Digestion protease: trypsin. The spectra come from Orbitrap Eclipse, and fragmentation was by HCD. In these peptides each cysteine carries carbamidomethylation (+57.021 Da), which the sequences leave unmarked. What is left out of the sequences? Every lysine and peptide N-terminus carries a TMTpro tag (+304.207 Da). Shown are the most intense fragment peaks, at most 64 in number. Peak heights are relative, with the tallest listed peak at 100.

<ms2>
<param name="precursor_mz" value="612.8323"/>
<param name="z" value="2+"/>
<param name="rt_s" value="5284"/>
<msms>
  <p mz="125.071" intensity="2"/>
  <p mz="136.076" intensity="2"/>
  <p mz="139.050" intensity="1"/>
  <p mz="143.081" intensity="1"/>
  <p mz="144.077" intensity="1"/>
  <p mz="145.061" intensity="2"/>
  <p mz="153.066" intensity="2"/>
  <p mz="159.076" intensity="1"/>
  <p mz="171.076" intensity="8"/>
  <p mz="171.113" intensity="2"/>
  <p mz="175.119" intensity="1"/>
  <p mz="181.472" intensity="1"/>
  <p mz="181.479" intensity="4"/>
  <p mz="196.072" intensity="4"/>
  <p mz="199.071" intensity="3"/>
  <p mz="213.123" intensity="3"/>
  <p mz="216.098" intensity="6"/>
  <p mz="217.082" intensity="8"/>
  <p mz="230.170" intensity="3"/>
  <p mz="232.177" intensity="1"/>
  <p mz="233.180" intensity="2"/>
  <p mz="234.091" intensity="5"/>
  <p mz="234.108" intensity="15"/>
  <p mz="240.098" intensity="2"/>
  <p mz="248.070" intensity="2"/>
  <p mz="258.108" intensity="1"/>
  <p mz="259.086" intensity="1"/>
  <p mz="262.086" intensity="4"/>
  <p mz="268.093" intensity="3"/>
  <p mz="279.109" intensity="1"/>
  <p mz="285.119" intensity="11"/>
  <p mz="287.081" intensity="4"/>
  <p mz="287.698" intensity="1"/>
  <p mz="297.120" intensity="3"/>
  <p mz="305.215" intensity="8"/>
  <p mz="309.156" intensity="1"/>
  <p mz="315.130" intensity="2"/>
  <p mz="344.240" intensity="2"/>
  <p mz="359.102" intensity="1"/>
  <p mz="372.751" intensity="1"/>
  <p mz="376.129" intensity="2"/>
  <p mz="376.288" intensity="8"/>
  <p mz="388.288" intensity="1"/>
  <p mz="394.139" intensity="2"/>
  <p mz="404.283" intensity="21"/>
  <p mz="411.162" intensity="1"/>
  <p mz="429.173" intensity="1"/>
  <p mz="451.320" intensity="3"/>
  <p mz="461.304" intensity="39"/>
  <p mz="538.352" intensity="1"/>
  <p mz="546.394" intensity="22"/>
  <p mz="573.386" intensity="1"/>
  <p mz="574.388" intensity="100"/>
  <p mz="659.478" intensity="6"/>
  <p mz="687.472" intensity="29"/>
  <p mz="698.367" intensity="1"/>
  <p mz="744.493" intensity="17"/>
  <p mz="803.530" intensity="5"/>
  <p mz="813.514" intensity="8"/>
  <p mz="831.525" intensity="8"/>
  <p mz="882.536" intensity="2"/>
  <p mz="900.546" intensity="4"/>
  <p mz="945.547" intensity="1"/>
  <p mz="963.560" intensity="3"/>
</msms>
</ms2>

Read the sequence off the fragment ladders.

Precursor: m/z 612.8323; charge: 2+; neutral mass: 1223.650 Da.

b series, reading in from the N-terminus, initial value a proton (1.007):
b1 404.283: +403.276 = V with the terminal +304.21
b2 461.304: +57.021 = G
b3 574.388: +113.084 = L/I
b4 687.472: +113.084 = L/I
b5 744.493: +57.021 = G
b6 831.525: +87.032 = S
Going from the last b ion to the whole peptide (MH+ minus water): 375.12 = a gap, left open

Reading, N- to C-terminus: VGLLGS[375.12] (unresolved stretches are given as masses). Read L as L or I.

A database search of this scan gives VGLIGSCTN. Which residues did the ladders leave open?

C(cam)TN accounts for the 375.12 gap (calc. 375.121).
The peptide's calculated mass is 1223.650 Da.

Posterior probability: 99%
What each peak is:
145.06,GS internal
171.11,GL internal
216.10,y(2)-H2O+
217.08,y(2)-NH3+
234.09,CT-CO internal
234.11,y(2)+
248.07,SC internal
262.09,CT internal
305.22,intact tag
376.13,y(3)-H2O+
376.29,a(1)+
394.14,y(3)+
404.28,b(1)+
461.30,b(2)+
546.39,a(3)+
574.39,b(3)+
659.48,a(4)+
687.47,b(4)+
744.49,b(5)+
803.53,a(6)+
813.51,b(6)-H2O+
831.53,b(6)+